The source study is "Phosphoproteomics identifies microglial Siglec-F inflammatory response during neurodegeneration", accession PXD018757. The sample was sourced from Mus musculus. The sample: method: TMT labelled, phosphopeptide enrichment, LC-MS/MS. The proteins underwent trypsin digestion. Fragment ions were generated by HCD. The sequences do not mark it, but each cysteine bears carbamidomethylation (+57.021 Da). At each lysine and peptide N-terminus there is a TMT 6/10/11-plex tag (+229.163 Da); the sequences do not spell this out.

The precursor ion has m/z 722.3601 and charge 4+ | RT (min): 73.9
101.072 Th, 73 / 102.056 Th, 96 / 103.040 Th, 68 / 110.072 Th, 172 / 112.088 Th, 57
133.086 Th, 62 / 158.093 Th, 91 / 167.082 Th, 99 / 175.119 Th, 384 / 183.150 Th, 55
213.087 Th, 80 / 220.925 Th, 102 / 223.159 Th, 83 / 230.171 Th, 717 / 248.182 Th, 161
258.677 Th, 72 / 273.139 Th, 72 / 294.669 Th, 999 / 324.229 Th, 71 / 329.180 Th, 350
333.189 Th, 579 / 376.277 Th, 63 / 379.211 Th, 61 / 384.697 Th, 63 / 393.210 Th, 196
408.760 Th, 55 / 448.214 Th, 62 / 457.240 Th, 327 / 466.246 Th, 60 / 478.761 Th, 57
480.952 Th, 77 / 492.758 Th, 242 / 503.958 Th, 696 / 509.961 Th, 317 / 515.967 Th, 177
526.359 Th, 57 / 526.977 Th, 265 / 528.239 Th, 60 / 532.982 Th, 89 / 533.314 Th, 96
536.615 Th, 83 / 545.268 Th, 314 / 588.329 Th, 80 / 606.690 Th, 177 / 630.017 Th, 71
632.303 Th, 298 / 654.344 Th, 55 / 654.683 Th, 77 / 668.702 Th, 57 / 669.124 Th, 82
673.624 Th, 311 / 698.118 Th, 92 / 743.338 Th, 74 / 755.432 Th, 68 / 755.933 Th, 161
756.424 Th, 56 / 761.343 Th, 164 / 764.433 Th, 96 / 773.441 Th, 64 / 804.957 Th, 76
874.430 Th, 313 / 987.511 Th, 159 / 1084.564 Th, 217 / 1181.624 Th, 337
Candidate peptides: {"RSDS[+79.9663]QQAVKS[+79.9663]PPLLESPDASR": "secure, 99%"}
Modified residues: phosphorylation on S4 and phosphorylation on S10 | Elemental formula: C110[13C]8H200N32[15N]2O45P2 | Precursor mass error: +0.8 ppm | Backbone bonds with an ion: 11 of 20 | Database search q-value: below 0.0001 | Taxon: Mus musculus
Assignments:
175.119,y1
333.189,y3
448.214,y4
545.268,y5
273.139,y5++
632.303,y6
761.343,y7
874.430,y8
987.511,y9
1084.564,y10
1181.624,y11
588.329,b3
294.669,b3++
158.093,y1-NH3
528.239,y5-NH3
743.338,y7-H2O
329.180,b4-H3PO4++
393.210,b5-H3PO4++
457.240,b6-H3PO4++
492.758,b7-H3PO4++
213.087,internal-PD
324.229,internal-PLL
101.072,immonium Q
102.056,immonium E
112.088,immonium R-NH3
230.171,whole tag